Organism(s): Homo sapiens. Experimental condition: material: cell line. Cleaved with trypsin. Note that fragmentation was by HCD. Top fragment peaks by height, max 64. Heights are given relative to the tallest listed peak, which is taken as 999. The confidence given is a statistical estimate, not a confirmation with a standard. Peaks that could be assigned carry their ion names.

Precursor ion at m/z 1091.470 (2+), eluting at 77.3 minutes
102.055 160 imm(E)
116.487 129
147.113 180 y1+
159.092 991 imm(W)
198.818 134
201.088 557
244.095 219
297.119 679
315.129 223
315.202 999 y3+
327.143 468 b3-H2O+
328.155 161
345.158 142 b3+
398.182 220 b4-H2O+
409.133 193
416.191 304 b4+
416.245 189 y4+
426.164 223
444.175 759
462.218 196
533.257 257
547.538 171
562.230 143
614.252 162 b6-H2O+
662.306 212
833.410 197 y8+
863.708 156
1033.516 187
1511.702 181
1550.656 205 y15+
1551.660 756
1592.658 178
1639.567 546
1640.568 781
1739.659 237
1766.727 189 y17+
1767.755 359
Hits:
  ASWASEN(+0.98)GETDAEGTQMTPAK (prob. 90%)
Theoretical neutral mass: 2180.9168 Da; Share of listed intensity explained: 37%; Backbone bonds with an ion: 7 of 20; Measured neutral mass: 2180.925 Da; Order taken from the database: A1-W3, S5-E6, N7-E13, G14-M17, P19-A20